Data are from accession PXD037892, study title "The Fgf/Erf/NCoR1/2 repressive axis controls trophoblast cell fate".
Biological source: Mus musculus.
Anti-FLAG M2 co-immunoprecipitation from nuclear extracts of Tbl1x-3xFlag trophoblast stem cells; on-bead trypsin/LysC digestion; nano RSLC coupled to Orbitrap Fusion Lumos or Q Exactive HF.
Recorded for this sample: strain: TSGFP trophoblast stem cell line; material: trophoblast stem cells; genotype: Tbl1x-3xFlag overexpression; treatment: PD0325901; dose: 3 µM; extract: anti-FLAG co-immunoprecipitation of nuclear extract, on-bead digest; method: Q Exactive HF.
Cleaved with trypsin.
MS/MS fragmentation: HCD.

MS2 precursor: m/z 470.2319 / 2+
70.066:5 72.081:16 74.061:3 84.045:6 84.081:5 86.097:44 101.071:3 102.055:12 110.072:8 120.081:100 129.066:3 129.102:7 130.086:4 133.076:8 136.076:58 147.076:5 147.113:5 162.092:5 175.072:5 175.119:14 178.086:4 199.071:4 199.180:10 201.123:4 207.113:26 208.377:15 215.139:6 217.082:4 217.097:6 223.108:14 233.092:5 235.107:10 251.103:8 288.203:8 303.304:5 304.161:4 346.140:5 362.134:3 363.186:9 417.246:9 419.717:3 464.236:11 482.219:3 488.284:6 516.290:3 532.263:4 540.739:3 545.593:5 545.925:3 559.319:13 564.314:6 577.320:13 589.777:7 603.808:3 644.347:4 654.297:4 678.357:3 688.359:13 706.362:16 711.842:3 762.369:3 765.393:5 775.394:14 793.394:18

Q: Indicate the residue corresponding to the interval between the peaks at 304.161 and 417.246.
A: The distance between the peaks is 113.085, which fits the residue mass of leucine or isoleucine (L/I), 113.084.

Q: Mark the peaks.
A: 175.12 y1, 304.16 y2, 417.25 y3, 564.31 y4, 678.36 y5, 765.39 y6, 175.07 b2, 147.08 a2, 84.05 immonium E-18, 86.10 immonium L/I, 102.06 immonium E, 120.08 immonium F

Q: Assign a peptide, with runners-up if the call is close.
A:
1. SSSNFIER | 0.95
Probably co-isolated: FSELTSEK, charge 2, m/z 470.74; its peaks: 147.11 y1, 235.11 b2, 363.19 y3, 464.24 y4, 577.32 y5, 706.36 y6, 793.39 y7